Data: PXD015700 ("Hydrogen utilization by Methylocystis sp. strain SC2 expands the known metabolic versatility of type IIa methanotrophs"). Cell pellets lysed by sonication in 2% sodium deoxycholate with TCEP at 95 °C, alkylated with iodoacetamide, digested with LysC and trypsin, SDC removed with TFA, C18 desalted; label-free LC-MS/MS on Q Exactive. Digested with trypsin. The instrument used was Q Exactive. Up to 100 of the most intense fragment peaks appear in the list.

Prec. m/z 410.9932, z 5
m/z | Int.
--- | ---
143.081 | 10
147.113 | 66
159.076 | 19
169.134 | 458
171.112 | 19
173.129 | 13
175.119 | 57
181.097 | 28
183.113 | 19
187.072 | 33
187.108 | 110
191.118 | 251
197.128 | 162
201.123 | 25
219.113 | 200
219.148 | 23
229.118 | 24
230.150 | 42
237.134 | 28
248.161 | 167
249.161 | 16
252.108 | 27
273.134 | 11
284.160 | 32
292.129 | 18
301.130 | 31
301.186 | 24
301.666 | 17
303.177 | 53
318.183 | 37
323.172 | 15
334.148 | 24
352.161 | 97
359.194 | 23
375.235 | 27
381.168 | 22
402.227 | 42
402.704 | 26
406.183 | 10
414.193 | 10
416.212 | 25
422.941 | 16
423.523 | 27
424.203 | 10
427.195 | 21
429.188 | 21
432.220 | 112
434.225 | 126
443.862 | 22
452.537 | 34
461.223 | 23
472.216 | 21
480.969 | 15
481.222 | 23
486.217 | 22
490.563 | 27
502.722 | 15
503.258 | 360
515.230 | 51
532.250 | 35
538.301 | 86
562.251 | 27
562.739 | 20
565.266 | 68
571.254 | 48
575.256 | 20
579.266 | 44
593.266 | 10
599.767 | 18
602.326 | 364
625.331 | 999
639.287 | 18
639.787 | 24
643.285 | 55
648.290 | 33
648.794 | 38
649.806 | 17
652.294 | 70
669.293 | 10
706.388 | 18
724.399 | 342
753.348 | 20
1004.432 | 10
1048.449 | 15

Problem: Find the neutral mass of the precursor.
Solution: The neutral mass is 2049.930 Da, from (m/z − 1.00728) × 5.

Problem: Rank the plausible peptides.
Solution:
1. LDVHYQPGHNHTSMGETK (confidence 0.99)

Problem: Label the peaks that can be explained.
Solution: 147.113 -> y1; 248.161 -> y2; 434.225 -> y4; 565.266 -> y5; 652.294 -> y6; 753.348 -> y7; 1004.432 -> y9; 502.722 -> y9++; 571.254 -> y10++; 381.168 -> y10+++; 599.767 -> y11++; 648.290 -> y12++; 575.256 -> y15+++; 229.118 -> b2; 649.806 -> b11++; 230.150 -> y2-H2O; 359.194 -> y3-H2O; 416.212 -> y4-H2O; 562.251 -> y10-H2O++; 562.739 -> y10-NH3++; 639.287 -> y12-H2O++; 639.787 -> y12-NH3++; 201.123 -> a2; 648.794 -> y12++ isotope

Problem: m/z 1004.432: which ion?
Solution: Assignment for m/z 1004.432: y9, i.e. the last 9 residues (NHTSMGETK), charge 1+.

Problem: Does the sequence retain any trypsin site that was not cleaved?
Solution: None were missed.

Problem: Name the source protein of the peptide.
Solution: Nitrous-oxide reductase (nosZ, A0A9W6GZE9, Methylocystis echinoides), residues 429 to 446.